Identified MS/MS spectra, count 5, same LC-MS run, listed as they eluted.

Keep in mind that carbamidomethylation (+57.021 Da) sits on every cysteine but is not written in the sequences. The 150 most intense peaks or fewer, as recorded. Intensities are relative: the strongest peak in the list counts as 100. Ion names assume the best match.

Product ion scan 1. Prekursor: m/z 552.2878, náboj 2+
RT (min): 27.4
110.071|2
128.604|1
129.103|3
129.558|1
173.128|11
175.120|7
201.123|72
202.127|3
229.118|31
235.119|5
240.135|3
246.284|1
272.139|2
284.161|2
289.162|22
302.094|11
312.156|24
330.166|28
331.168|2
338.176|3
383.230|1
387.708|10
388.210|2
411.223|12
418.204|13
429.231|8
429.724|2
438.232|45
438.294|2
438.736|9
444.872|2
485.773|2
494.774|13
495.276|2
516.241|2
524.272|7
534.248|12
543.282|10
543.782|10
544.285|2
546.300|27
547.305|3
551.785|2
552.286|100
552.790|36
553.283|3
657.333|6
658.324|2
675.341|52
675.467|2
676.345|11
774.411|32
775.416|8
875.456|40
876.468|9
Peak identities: [(175.12, "y1"), (289.16, "y2"), (418.20, "y3"), (546.30, "y4"), (675.34, "y5"), (338.18, "y5++"), (774.41, "y6"), (387.71, "y6++"), (875.46, "y7"), (438.23, "y7++"), (494.77, "y8++"), (229.12, "b2"), (330.17, "b3"), (429.23, "b4"), (272.14, "y2-NH3"), (657.33, "y5-H2O"), (485.77, "y8-H2O++"), (312.16, "b3-H2O"), (411.22, "b4-H2O"), (201.12, "a2"), (543.28, "precursor-H2O++"), (552.29, "precursor++"), (202.13, "a2 M+1"), (331.17, "b3 M+1"), (388.21, "y6++ M+1"), (438.74, "y7++ M+1"), (495.28, "y8++ M+1"), (543.78, "precursor-H2O++ M+1"), (544.29, "precursor-H2O++ M+2"), (547.31, "y4 M+1"), (552.79, "precursor++ M+1"), (676.35, "y5 M+1"), (775.42, "y6 M+1")]
What it could be:
1. DLTVEKENR (high, 99%)
PTMs: none; From protein: DNA-binding response regulator (BSQ49_07230, A0A3S6QPU3)

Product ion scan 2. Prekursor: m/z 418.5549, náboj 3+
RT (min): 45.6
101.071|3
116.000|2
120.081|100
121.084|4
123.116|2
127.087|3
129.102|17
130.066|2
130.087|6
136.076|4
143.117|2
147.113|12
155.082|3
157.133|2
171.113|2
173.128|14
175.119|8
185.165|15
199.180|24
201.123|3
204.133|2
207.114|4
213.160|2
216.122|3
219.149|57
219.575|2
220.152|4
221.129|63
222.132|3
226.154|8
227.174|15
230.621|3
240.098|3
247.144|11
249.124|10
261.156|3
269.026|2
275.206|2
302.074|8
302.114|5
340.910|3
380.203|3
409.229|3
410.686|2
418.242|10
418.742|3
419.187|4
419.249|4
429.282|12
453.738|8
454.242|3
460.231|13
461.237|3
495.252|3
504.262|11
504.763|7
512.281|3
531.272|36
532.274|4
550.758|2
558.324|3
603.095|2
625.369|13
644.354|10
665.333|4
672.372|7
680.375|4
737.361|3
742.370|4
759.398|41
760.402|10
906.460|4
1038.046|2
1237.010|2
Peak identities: [(147.11, "y1"), (275.21, "y2"), (429.28, "y4"), (558.32, "y5"), (672.37, "y6"), (759.40, "y7"), (380.20, "y7++"), (906.46, "y8"), (453.74, "y8++"), (504.26, "y9++"), (247.14, "b2"), (129.10, "y1-H2O"), (130.09, "y1-NH3"), (742.37, "y7-NH3"), (219.15, "a2"), (127.09, "internal-GP-CO"), (155.08, "internal-GP"), (173.13, "internal-VT-CO"), (201.12, "internal-VT"), (221.13, "internal-TF-CO"), (226.15, "internal-PK"), (249.12, "internal-TF"), (120.08, "F immonium"), (121.08, "F immonium M+1"), (220.15, "a2 M+1"), (222.13, "internal-TF-CO M+1"), (454.24, "y8++ M+1"), (504.76, "y9++ M+1"), (760.40, "y7 M+1")]
What it could be:
1. FVTFSNEGPKK (high, 99%)
PTMs: none; From protein: HAD family hydrolase (BSQ49_03215, A0A3Q8C8Y8)

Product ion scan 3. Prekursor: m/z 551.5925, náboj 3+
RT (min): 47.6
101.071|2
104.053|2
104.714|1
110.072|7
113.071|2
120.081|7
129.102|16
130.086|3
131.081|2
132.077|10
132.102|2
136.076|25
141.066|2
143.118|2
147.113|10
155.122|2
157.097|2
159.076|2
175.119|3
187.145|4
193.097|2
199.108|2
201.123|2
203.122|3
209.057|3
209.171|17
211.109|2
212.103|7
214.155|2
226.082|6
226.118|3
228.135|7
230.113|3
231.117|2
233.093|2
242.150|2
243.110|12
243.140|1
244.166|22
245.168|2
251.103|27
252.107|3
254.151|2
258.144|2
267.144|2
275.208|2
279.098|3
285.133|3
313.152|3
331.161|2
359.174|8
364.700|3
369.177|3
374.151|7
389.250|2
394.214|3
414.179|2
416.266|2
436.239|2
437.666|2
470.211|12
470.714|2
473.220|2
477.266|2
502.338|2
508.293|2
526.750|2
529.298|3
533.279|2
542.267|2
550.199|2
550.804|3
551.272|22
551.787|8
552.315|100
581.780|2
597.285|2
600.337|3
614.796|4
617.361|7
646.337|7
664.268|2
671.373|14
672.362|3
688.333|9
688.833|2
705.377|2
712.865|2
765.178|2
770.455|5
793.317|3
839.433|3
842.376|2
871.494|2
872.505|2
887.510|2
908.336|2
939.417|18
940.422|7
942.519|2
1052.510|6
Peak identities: [(147.11, "y1"), (542.27, "y4"), (842.38, "y7"), (939.42, "y8"), (470.21, "y8++"), (1052.51, "y9"), (526.75, "y9++"), (243.11, "b2"), (374.15, "b3"), (473.22, "b4"), (129.10, "y1-H2O"), (130.09, "y1-NH3"), (258.14, "y2-H2O"), (581.78, "y10-H2O++"), (226.08, "b2-NH3"), (359.17, "internal-QMV"), (664.27, "internal-PNDAHE"), (101.07, "Q immonium"), (104.05, "M immonium"), (110.07, "H immonium"), (470.71, "y8++ M+1"), (940.42, "y8 M+1")]
What it could be:
1. NQMVQLPNDAHEEK (high, 99%)
PTMs: none; From protein: LemA family protein (BSQ49_02515, A0A3Q8CSC3)
Looks chimeric with: DYFHETDEDINKK, 3+, precursor 551.92. Ions: y2 275.21, b2 279.10, y3 389.25, y4 502.34, y5 617.36, b6 793.32

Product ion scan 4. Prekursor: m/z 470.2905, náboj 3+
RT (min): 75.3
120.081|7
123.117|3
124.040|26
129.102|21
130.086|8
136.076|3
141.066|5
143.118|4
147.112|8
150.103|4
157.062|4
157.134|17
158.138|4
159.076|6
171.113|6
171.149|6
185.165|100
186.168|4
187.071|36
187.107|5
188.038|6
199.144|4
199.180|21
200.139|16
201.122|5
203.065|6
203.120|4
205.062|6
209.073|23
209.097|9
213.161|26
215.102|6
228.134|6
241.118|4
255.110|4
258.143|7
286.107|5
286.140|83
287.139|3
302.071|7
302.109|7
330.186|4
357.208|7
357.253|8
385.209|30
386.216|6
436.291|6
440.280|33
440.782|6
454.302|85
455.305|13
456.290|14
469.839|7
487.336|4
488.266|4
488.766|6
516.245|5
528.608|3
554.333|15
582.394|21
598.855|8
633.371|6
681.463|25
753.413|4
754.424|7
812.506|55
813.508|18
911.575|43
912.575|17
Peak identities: [(147.11, "y1"), (357.25, "y3"), (454.30, "y4"), (582.39, "y5"), (681.46, "y6"), (812.51, "y7"), (911.58, "y8"), (456.29, "y8++"), (598.86, "y11++"), (213.16, "b2"), (129.10, "y1-H2O"), (130.09, "y1-NH3"), (436.29, "y4-H2O"), (185.17, "a2"), (143.12, "internal-AV-CO"), (159.08, "internal-DA-CO"), (171.11, "internal-AV"), (171.15, "internal-VV-CO"), (187.07, "internal-DA"), (187.11, "internal-VD-CO"), (199.14, "internal-VV"), (215.10, "internal-VD"), (286.14, "internal-VDA"), (330.19, "internal-VVM"), (385.21, "internal-VDAV"), (186.17, "a2 M+1"), (386.22, "internal-VDAV M+1"), (455.31, "y4 M+1"), (813.51, "y7 M+1"), (912.58, "y8 M+1")]
What it could be:
1. IVDAVVMVKPPIK (high, 99%)
PTMs: none; From protein: Enoyl-CoA hydratase (BSQ49_07935, A0A3S6QPZ4)

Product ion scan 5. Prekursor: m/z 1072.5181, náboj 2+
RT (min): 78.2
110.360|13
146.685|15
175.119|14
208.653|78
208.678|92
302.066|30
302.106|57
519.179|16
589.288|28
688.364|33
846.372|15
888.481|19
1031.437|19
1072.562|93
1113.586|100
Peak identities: [(175.12, "y1"), (589.29, "y5"), (688.36, "y6"), (888.48, "y8"), (1113.59, "y10"), (846.37, "b9"), (1031.44, "b11")]
What it could be:
1. IAVDAM(+15.99)GGDNAPQTVVEGVER (fairly high, 90%)
PTMs: oxidation on M6; From protein: Phosphate acyltransferase (plsX, A0A3Q8CCI9)

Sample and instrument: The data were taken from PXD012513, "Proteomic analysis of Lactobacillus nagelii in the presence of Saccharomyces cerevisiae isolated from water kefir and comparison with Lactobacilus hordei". Label-free proteomics of water kefir lactic acid bacteria (Lactobacillus nagelii and Lactobacillus hordei) grown alone or in co-culture with Saccharomyces cerevisiae, to predict metabolic exchange between bacteria and yeast. Cultures were grown in water kefir medium for 10 h in triplicate; this dataset holds a single-culture L. hordei run. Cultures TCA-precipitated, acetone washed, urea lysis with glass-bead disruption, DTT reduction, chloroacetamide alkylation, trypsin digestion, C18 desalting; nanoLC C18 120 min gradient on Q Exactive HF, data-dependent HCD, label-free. Sample conditions: organism: Liquorilactobacillus hordei; strain: TMW 1.1822; material: whole culture cells; treatment: none (single culture); time: 10 hour; medium: water kefir medium. The protein sample was treated with trypsin for digestion. Acquisition details: instrument Q Exactive HF, fragmentation HCD.